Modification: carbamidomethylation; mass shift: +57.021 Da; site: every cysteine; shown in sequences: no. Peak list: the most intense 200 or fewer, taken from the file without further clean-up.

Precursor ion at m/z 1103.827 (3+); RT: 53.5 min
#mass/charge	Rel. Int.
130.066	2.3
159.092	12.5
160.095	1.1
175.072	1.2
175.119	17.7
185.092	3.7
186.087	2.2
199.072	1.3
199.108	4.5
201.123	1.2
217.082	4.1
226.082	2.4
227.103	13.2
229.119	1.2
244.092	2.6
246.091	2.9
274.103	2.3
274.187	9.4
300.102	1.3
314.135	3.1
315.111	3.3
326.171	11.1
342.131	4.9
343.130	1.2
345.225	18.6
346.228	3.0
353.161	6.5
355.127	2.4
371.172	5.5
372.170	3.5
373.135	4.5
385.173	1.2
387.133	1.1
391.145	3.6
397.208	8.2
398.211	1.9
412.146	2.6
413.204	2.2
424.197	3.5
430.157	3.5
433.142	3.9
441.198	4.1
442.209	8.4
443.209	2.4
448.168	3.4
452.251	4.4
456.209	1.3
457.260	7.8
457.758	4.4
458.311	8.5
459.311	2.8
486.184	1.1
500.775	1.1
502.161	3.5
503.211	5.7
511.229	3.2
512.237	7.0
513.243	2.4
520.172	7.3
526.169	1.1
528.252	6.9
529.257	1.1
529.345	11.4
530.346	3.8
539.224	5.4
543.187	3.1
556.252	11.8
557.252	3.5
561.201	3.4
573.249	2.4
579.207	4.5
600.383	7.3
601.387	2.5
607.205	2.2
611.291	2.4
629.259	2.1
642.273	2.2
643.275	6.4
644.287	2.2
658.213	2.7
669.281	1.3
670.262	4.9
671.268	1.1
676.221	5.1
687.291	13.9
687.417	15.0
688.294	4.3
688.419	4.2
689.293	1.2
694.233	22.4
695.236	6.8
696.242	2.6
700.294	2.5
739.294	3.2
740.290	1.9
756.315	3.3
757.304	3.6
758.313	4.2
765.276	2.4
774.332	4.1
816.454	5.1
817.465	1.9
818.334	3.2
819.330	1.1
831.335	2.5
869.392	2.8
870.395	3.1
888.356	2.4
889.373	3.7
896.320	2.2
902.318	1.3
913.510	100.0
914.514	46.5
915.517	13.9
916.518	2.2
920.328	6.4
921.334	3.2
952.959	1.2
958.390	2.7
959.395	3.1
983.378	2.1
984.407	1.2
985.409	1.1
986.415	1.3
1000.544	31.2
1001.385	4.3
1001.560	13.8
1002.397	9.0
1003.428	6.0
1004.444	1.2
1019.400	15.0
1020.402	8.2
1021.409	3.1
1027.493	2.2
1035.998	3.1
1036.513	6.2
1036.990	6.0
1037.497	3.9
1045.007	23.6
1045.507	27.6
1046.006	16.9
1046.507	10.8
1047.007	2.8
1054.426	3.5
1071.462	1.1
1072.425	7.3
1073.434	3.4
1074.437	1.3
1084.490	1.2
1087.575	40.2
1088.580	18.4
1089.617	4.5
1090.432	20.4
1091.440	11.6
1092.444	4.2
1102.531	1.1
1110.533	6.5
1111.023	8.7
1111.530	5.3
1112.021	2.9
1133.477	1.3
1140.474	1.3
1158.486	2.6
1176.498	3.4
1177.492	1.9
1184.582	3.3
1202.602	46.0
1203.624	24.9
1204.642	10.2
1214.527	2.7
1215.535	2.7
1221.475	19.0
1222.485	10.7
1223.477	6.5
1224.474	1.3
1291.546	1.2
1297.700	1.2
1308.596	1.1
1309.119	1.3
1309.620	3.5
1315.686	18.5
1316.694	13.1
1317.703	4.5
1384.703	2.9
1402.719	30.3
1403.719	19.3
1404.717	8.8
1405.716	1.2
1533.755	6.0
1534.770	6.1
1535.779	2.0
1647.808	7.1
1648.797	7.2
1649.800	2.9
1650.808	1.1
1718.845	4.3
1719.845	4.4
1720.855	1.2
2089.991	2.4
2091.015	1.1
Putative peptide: SSSEGMDPEVAMPSWANMSLDSSPESAALAVR, almost certain
Modifications: none
Elemental formula: C137H217N37O52S3
Calculated monoisotopic mass: 3308.4635 Da
Matched intensity: 77%
Cleavages seen: 27 of 31
Source protein: 1-acylglycerol-3-phosphate O-acyltransferase PNPLA3 (PNPLA3, Q9NST1)
Location: 264-295
Ion assignments:
159.092 Imm-W
160.095 Imm-W isotope
175.072 b2
175.119 y1
185.092 internal PS
186.087 internal AN
199.072 internal SE-H2O
199.108 internal PE-CO
201.123 internal SL
217.082 internal SE
227.103 internal PE
229.119 internal EV
244.092 b3-H2O
246.091 internal NM
274.103 internal SEG
274.187 y2
314.135 internal SPE
326.171 internal PEV
342.131 internal DPE
345.225 y3
346.228 y3 isotope
353.161 internal PSW-H2O
371.172 internal PSW
372.170 internal WAN
373.135 b4-H2O
385.173 internal PESA
391.145 b4
397.208 internal PEVA
398.211 internal PEVA isotope
430.157 b5-H2O
433.142 internal EGMD
441.198 internal DPEV
442.209 internal PSWA
443.209 internal PSWA isotope
448.168 b5
456.209 internal PESAA
457.260 y9++
457.758 y9++ isotope
458.311 y4
459.311 y4 isotope
500.775 y10++
503.211 internal WANM
528.252 internal PEVAM
529.257 internal PEVAM isotope
529.345 y5
530.346 y5 isotope
556.252 internal PSWAN
557.252 internal PSWAN isotope
561.201 b6-H2O
579.207 b6
600.383 y6
601.387 y6 isotope
676.221 b7-H2O
687.291 internal PSWANM
687.417 y7
688.294 internal PSWANM isotope
688.419 y7 isotope
689.293 internal PSWANM 2nd isotope
694.233 b7
695.236 b7 isotope
696.242 b7 2nd isotope
816.454 y8
902.318 b9-H2O
913.510 y9
914.514 y9 isotope
915.517 y9 2nd isotope
916.518 y9 3rd isotope
920.328 b9
921.334 b9 isotope
952.959 y18++
1000.544 y10
1001.385 b10-H2O
1019.400 b10
1020.402 b10 isotope
1021.409 b10 2nd isotope
1035.998 y20-H2O++
1045.007 y20++
1045.507 y20++ isotope
1046.006 y20++ 2nd isotope
1046.507 y20++ 3rd isotope
1072.425 b11-H2O
1073.434 b11-H2O isotope
1074.437 b11-H2O 2nd isotope
1087.575 y11
1088.580 y11 isotope
1090.432 b11
1091.440 b11 isotope
1092.444 b11 2nd isotope
1110.533 y21++
1184.582 y12-H2O
1202.602 y12
1221.475 b12
1222.485 b12 isotope
1223.477 b12 2nd isotope
1224.474 b12 3rd isotope
1315.686 y13
1316.694 y13 isotope
1317.703 y13 2nd isotope
1384.703 y14-H2O
1402.719 y14
1403.719 y14 isotope
1404.717 y14 2nd isotope
1405.716 y14 3rd isotope
1533.755 y15
1534.770 y15 isotope
1535.779 y15 2nd isotope
1647.808 y16
1718.845 y17
1719.845 y17 isotope
1720.855 y17 2nd isotope

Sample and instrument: This sample is of Homo sapiens origin. The peptides come from proteins digested with trypsin. Peptides were fragmented with HCD.